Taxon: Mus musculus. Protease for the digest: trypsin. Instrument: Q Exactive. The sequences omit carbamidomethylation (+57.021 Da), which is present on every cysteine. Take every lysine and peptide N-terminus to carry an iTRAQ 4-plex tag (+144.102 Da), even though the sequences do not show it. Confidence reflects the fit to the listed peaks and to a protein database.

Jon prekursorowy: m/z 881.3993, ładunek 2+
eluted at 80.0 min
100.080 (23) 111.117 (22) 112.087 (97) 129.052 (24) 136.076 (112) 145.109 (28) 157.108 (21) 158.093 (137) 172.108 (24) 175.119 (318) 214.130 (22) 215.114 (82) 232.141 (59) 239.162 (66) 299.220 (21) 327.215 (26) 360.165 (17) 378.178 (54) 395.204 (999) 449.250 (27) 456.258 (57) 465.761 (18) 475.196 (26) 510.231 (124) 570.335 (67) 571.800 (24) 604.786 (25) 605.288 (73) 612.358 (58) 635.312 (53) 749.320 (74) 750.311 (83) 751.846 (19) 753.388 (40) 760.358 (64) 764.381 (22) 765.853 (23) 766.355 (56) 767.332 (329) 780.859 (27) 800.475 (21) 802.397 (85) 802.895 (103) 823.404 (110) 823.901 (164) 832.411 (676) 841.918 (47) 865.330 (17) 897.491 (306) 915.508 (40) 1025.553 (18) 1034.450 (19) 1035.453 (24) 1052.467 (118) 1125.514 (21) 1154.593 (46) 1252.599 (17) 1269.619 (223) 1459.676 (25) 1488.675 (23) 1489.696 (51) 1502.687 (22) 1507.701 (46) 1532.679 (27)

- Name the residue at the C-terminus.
  Arginine, R.

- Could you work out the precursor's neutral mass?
  Mass (neutral) 1760.784 Da, computed as (m/z − 1.00728) × 2.

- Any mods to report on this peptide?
  Yes. Modification list: phosphorylation on S1.

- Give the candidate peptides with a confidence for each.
  S[Phospho]LERGLDQEDYGR
Match confidence: 99%

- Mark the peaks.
  175.119 (y1), 232.141 (y2), 395.204 (y3), 510.231 (y4), 767.332 (y6), 1052.467 (y9), 604.786 (y10++), 157.108 (y1-H2O), 158.093 (y1-NH3), 214.130 (y2-H2O), 215.114 (y2-NH3), 378.178 (y3-NH3), 749.320 (y6-H2O), 750.311 (y6-NH3), 865.330 (y7-NH3), 1034.450 (y9-H2O), 327.215 (b2-H3PO4), 456.258 (b3-H3PO4), 612.358 (b4-H3PO4), 897.491 (b7-H3PO4), 449.250 (b7-H3PO4++), 1025.553 (b8-H3PO4), 1154.593 (b9-H3PO4), 1269.619 (b10-H3PO4), 635.312 (b10-H3PO4++), 1489.696 (b12-H3PO4), 832.411 (precursor-H3PO4++), 112.087 (R-NH3 immonium), 136.076 (Y immonium), 145.109 (tag ion), 1035.453 (y9-H2O iso1)